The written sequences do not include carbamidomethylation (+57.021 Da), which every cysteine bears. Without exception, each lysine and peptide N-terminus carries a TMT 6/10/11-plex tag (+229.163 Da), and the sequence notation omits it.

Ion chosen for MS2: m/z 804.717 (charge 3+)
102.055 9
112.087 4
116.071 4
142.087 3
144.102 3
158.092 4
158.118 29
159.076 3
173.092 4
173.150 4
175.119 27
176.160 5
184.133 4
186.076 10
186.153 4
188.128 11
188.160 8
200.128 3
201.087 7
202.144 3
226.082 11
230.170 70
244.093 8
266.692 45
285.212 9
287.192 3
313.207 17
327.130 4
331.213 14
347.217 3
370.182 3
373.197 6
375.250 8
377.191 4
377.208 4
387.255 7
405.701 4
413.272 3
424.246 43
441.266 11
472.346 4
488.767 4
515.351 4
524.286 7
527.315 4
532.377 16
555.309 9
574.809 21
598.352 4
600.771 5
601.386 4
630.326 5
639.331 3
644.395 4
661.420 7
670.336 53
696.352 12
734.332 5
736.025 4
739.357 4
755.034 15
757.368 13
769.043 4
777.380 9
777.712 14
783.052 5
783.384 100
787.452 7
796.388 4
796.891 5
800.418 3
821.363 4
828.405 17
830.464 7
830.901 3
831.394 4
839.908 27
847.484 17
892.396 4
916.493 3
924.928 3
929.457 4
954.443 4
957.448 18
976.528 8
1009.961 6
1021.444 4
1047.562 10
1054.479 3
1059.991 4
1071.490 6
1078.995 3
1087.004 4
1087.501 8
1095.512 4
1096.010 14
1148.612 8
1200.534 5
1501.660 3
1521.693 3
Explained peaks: imm. E (102.055) | imm. R-NH3 (112.087) | y1-NH3 (158.092) | y1 (175.119) | tag ion (230.170) | y2++ (266.692) | y3++ (331.213) | b1 (377.208) | y5++ (424.246) | b2-CH4SO (441.266) | y6++ (488.767) | y2-NH3 (515.351) | y7++ (524.286) | y2 (532.377) | b3-CH4SO (555.309) | y8++ (574.809) | y9-H2O++ (630.326) | y9++ (639.331) | y3-NH3 (644.395) | y3 (661.420) | b4-CH4SO (670.336) | y10++ (696.352) | b4 (734.332) | b5-CH4SO (757.368) | p-CH4SO+++ (783.384) | y12++ (796.388) | y12++ M+1 (796.891) | b5 (821.363) | b6-CH4SO (828.405) | y5-NH3 (830.464) | y13-H2O++ (830.901) | y13-NH3++ (831.394) | y13++ (839.908) | y5 (847.484) | b6 (892.396) | y15++ (954.443) | b7-CH4SO (957.448) | y6 (976.528) | y16-NH3++ (1009.961) | b7 (1021.444) | y7 (1047.562) | b8-CH4SO (1071.490) | y8 (1148.612) | b9-CH4SO (1200.534) | b12-CH4SO (1501.660)
Match: M(ox)QNDSAENETAEGEEKR
Estimated confidence: 99%
PTMs: oxidation on M1; Chemical formula: C90[13C]8H160N26[15N]2O40S; Monoisotopic mass: 2411.1276 Da; Backbone bonds with an ion: 14 of 16; Source protein: Caldesmon 1 (Cald1, E9QA15); Precursor neutral mass: 2411.129 Da; Stretches of unproven order: N3-D4, G13-E14

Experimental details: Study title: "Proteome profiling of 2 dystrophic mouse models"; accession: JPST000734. Sample species: Mus musculus. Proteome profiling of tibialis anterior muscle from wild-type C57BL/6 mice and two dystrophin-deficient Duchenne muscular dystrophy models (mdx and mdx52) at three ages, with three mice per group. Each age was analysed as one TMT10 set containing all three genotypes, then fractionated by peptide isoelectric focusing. Experimental condition: strain: C57BL/6 background; material: tibialis anterior muscle; health: mixed: healthy and Duchenne muscular dystrophy models; multiplexed genotypes: wild type, mdx, mdx52 (3 mice each); fraction: IEF fraction 28. Digestion: trypsin. Setup: Q Exactive, HCD.